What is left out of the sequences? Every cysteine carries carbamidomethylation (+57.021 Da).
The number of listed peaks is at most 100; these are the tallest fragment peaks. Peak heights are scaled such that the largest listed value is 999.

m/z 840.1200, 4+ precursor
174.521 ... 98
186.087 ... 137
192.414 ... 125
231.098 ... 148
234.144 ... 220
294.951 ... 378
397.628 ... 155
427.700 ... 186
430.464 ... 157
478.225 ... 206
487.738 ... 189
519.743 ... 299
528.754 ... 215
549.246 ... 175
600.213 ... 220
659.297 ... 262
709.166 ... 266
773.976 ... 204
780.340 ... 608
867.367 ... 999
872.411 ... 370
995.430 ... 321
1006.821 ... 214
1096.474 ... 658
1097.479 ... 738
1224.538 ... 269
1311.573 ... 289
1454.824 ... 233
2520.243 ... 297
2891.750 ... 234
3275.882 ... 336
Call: SPSTQNGSLTTEGGAQTDGQQSQTQSSENSESK as its M+1 isotope - probable, 85%
Mods: none; Monoisotopic mass: 3355.4520 Da; Matched intensity: 52%
Marked peaks:
  186.09 internal-GQ
  231.10 internal-TE
  234.14 y2+
  780.34 y7+
  867.37 y8+
  872.41 b9+
  995.43 y9+
  1096.47 y10+
  1097.48 y10+ iso1
  1224.54 y11+
  1311.57 y12+

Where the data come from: Sample organism: Homo sapiens. Fragmentation mode: HCD.